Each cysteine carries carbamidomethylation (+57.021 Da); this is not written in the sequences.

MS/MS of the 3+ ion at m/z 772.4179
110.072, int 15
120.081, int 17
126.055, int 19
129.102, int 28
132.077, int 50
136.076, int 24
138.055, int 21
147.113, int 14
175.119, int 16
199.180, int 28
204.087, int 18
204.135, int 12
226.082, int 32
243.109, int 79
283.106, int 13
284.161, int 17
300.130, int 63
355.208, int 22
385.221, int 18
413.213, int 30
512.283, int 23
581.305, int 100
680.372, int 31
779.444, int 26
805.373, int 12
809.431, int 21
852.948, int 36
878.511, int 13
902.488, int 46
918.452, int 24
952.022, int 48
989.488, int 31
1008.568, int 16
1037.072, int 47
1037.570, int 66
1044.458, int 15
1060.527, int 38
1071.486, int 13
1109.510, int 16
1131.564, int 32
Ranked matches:
1) NQGLVVSGPVKDQDVVVPEHAK (0.99)
Mods: none | Elemental formula: C101H167N29O33 | Mass error: +1.6 ppm | Matched intensity: 66% | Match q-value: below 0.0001 | Protein match: Microtubule-associated protein 6 (MAP6, Q96JE9) | Residues: 671-692 | Organism: Homo sapiens | Observed mass: 2314.232 Da
Labelled peaks:
110.072,immonium H
129.102,y1-H2O
147.113,y1
226.082,b2-NH3
243.109,b2
283.106,b3-NH3
300.130,b3
355.208,y3
385.221,a4
413.213,b4
512.283,b5
581.305,y5
680.372,y6
779.444,y7
809.431,y15++
852.948,y16++
878.511,y8
902.488,y17++
952.022,y18++
1008.568,y19++
1037.072,y20++
1037.570,y20++ isotope
Probable second peptide in the scan: LTSLAAALDENKDGK (2+), giving y2 204.135, y7 805.373, y8 918.452, y9 989.488, y10 1060.527, y11 1131.564

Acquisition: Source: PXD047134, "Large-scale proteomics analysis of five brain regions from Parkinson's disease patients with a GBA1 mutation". The sample material stems from Homo sapiens. Recorded for this sample: material: brain tissue; clinical group: control. Cleaved with trypsin. MS instrument: Q Exactive HF | fragmentation: HCD.